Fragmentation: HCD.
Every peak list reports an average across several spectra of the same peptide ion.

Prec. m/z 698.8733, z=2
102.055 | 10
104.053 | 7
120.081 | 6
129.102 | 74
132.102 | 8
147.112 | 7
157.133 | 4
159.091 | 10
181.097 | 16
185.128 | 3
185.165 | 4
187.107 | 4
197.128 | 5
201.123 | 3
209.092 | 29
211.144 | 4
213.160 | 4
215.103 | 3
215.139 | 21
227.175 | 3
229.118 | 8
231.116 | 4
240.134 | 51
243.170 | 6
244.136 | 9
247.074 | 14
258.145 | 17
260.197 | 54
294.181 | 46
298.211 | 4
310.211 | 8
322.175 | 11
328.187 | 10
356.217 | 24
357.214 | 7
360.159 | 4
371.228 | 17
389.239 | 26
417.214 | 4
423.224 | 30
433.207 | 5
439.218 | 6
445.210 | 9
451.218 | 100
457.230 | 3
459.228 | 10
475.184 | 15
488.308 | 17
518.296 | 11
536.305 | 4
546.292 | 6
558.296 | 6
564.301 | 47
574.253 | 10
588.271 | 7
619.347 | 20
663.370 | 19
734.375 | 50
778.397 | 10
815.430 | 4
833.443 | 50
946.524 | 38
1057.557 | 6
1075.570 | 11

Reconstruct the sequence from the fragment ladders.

The precursor sits at m/z 698.8733 with charge 2+, so the neutral mass is 1395.732 Da.

y ladder (C-terminus first), start = water + proton (19.018):
y1 132.102: +113.084 = L/I
y2 260.197: +128.095 = K
y3 389.239: +129.042 = E
y4 488.308: +99.069 = V
y5 619.347: +131.039 = M
y6 734.375: +115.028 = D
y7 833.443: +99.068 = V
y8 946.524: +113.081 = L/I
y9 1075.570: +129.046 = E
From the final y ion to the full peptide (MH+): 321.17 = a stretch of undetermined residues

For the b series, read from the N-terminus and start from a proton (1.007):
b2 209.092: +208.085 = maybe A + H; order not shown
b3 322.175: +113.083 = L/I
b4 451.218: +129.043 = E
b5 564.301: +113.083 = L/I
b6 663.370: +99.069 = V
b7 778.397: +115.027 = D

Reading, N- to C-terminus: {208.085}LELVDMVEKL (unresolved stretches are given as masses). Any L could be I.

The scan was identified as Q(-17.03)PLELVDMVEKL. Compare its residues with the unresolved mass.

208.085: Q(-17.03)P, 208.085 by calculation
The whole peptide comes to 1395.732 Da, against 1395.732 measured.

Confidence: high
Peak identities: 132.102 [y1] | 260.197 [y2] | 389.239 [y3] | 488.308 [y4] | 619.347 [y5] | 734.375 [y6] | 833.443 [y7] | 946.524 [y8] | 1075.570 [y9] | 209.092 [b2] | 322.175 [b3] | 451.218 [b4] | 564.301 [b5] | 663.370 [b6] | 778.397 [b7] | 243.170 [y2-17] | 371.228 [y3-18] | 815.430 [y7-18] | 1057.557 [y9-18] | 433.207 [b4-18] | 546.292 [b5-18] | 181.097 [a2] | 294.181 [a3] | 423.224 [a4] | 536.305 [a5] | 185.165 [internal-LV-28] | 187.107 [internal-VD-28] | 201.123 [internal-VE-28] | 211.144 [internal-PL] | 213.160 [internal-LV] | 215.103 [internal-VD] | 229.118 [internal-VE] | 231.116 [internal-MV] | 240.134 [internal-EK-18] | 247.074 [internal-DM] | 258.145 [internal-EK] | 328.187 [internal-LVD] | 356.217 [internal-LEL] | 357.214 [internal-VEK] | 360.159 [internal-MVE] | 445.210 [internal-VDMV] | 457.230 [internal-ELVD] | 459.228 [internal-LVDM] | 475.184 [internal-DMVE] | 102.055 [imm. E] | 104.053 [imm. M]